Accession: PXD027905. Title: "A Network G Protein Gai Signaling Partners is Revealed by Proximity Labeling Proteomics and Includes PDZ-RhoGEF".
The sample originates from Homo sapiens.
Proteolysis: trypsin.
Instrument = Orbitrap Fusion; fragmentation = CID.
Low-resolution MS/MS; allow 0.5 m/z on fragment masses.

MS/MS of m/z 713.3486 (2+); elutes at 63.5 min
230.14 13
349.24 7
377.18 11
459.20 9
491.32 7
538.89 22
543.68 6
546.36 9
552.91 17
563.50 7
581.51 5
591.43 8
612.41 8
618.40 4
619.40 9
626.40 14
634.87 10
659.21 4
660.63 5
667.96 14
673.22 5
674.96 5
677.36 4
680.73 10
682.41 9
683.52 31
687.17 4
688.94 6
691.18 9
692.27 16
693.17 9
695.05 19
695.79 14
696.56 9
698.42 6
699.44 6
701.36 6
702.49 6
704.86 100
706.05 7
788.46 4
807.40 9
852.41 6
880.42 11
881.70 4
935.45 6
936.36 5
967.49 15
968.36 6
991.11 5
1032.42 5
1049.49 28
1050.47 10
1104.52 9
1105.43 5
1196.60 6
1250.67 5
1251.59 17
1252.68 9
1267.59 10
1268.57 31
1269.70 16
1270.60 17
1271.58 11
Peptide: (tmt)-FNQTC(cam)SHFR (confidence 99%)
Mods: a TMT 6/10/11-plex tag on the N-terminus and carbamidomethylation on C5; Formula: C59[13C]4H93N18[15N]O17S; Mass error: +0.3 ppm; Bonds covered: 7 of 8; From protein: Protein mono-ADP-ribosyltransferase PARP14 (PARP14, Q460N5)
Interpreted peaks:
349.24  a1
377.18  b1
459.20  y3
491.32  b2
546.36  y4
552.91  b7 2+
591.43  a3
619.40  b3
626.40  b8 2+
807.40  y6
852.41  a5
880.42  b5
935.45  y7
967.49  b6
968.36  b6 M+1
1032.42  y8-NH3
1049.49  y8
1050.47  y8 M+1
1104.52  b7
1105.43  b7 M+1
1251.59  b8
1252.68  b8 M+1